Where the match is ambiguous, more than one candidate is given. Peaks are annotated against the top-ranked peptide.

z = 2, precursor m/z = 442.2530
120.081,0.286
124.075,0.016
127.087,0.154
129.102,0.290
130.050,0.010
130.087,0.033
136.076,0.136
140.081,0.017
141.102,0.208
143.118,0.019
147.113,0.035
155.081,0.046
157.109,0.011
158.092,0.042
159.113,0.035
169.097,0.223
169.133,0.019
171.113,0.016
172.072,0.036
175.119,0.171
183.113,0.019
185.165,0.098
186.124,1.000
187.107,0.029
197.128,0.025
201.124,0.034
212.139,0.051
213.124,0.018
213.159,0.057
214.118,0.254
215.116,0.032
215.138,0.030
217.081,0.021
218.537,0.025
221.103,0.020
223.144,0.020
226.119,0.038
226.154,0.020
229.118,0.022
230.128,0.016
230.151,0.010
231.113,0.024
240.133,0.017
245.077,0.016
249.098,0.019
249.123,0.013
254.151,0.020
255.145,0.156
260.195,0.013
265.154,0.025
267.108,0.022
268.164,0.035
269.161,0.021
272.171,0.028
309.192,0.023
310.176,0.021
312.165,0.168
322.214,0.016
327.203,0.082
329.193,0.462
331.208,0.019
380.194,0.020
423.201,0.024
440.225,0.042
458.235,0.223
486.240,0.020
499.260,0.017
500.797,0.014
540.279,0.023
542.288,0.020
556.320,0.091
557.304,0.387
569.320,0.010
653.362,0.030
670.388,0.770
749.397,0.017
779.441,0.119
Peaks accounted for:
- a2, 186.124
- y6, 670.388
- y3, 329.193
- y5, 557.304
- b2, 214.118
- y4, 458.235
- y1, 175.119
- y3-NH3, 312.165
- y2-NH3, 255.145
- int GP-CO, 127.087
- int VL-CO, 185.165
- b3, 327.203
- int VL, 213.159
- int GP, 155.081
- y1-NH3, 158.092
- y4-H2O, 440.225
- int VE-CO, 201.124
- y6-NH3, 653.362
- y2, 272.171
- b3-H2O, 309.192
- y5-NH3, 540.279
- int VE, 229.118
- b3-NH3, 310.176
- y1-H2O, 157.109
ID: NVLVEGPR
Estimated confidence: near certain
Elemental formula: C38H66N12O12 | Error: -1.0 ppm | Bond coverage: 6 of 7 | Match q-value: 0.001 | Neutral mass: 882.491 Da | Order not shown by the fragments: N1-V2

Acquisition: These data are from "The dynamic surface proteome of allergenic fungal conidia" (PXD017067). The sample: organism: Alternaria alternata; material: resting conidia. Protease: trypsin. These spectra were measured on Q Exactive.